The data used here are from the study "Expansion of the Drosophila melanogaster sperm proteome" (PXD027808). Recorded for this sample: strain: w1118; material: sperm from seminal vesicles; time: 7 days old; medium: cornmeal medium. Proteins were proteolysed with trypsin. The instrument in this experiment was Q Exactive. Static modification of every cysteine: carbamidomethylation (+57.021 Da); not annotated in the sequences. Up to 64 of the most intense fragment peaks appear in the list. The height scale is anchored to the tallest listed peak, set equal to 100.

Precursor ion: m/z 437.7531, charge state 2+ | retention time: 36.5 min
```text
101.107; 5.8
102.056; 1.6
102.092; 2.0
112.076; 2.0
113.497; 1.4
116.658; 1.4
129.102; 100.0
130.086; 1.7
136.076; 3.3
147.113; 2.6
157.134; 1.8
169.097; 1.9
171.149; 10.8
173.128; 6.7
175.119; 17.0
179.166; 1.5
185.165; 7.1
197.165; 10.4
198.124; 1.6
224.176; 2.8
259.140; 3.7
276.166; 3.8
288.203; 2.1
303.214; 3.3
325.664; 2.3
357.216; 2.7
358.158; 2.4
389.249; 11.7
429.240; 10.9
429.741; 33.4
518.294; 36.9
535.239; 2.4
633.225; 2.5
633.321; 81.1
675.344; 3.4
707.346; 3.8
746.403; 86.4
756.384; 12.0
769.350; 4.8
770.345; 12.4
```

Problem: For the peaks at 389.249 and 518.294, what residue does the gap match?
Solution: It works out to 129.045, which fits glutamate (E) (residue mass 129.043).

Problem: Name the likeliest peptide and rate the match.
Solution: KLDEITR
Estimated probability: 0.99

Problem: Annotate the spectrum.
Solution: y6 at 746.403, y5 at 633.321, y4 at 518.294, y1 at 175.119, y3 at 389.249, precursor-NH3^2 at 429.240, a1 at 101.107, y2 at 276.166, y2-NH3 at 259.140, b2-H2O at 224.176, b3 at 357.216, int(LDE) at 358.158, imm(E) at 102.056

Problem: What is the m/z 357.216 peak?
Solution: The ion b3 gives the peak at m/z 357.216; it corresponds to the first 3 residues (KLD), charge 1+.

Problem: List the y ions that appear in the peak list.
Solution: y1, y2, y3, y4, y5 and y6.